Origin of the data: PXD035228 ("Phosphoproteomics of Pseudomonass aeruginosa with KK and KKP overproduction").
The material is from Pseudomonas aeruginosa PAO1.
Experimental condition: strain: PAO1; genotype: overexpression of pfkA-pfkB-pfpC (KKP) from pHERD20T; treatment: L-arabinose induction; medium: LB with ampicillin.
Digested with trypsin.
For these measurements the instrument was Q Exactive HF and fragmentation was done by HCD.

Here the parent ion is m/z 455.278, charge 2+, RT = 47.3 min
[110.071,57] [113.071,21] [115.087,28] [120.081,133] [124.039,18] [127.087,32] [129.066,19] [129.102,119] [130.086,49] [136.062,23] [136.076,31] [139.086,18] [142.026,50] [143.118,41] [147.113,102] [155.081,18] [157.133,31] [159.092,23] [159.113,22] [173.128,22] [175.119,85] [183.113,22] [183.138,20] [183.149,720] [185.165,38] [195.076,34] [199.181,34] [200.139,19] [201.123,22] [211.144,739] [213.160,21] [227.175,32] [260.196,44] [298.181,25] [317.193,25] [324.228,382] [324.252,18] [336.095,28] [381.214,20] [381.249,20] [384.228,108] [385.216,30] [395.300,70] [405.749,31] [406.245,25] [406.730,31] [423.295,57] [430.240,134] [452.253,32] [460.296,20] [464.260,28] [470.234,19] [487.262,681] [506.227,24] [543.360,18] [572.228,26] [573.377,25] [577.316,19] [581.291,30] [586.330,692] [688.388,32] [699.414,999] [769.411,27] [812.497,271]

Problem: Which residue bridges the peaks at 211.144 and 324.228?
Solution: The gap amounts to 113.084; the matching residue is leucine or isoleucine (L/I) at residue mass 113.084.

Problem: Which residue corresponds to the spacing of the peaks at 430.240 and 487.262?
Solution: They sit 57.022 apart, and that matches glycine (G) (residue mass 57.021).

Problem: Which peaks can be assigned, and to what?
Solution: 175.119 y1+ | 430.240 y4+ | 487.262 y5+ | 586.330 y6+ | 699.414 y7+ | 812.497 y8+ | 211.144 b2+ | 324.228 b3+ | 423.295 b4+ | 470.234 y5-NH3+ | 183.149 a2+ | 395.300 a4+ | 127.087 internal GP-CO | 155.081 internal GP | 185.165 internal LV-CO | 199.181 internal LL-CO | 213.160 internal LV | 227.175 internal LL

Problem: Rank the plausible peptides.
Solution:
#1 PLLVGPASR 0.99

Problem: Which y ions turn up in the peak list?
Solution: y1, y4, y5, y6, y7 and y8.

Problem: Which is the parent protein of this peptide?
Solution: GDP-polyphosphate phosphotransferase (ppk2, Q9I6Z1), residues 324 to 332.